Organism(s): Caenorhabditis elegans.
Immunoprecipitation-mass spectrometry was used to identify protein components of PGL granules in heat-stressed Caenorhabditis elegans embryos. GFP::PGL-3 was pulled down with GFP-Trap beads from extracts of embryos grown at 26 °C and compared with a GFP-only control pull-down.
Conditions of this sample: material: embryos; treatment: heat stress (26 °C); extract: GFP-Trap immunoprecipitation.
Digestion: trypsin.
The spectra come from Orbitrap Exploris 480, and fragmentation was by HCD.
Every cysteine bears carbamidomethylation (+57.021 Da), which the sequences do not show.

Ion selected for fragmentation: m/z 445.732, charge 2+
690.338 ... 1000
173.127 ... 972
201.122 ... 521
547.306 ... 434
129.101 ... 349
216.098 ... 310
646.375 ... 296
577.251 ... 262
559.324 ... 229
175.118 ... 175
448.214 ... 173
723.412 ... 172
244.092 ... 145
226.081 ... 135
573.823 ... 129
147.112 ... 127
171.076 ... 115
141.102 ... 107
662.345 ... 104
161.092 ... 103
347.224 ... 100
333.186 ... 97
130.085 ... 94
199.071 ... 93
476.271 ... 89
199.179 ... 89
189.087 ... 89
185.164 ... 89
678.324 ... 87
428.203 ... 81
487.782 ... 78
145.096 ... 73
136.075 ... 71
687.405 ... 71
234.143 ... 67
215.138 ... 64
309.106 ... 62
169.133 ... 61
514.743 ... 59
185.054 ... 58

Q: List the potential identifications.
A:
1. TVLEDASR: 0.98

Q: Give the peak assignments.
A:
175.118: y1
333.186: y3
448.214: y4
577.251: y5
690.338: y6
201.122: b2
216.098: y4-17^2
173.127: a2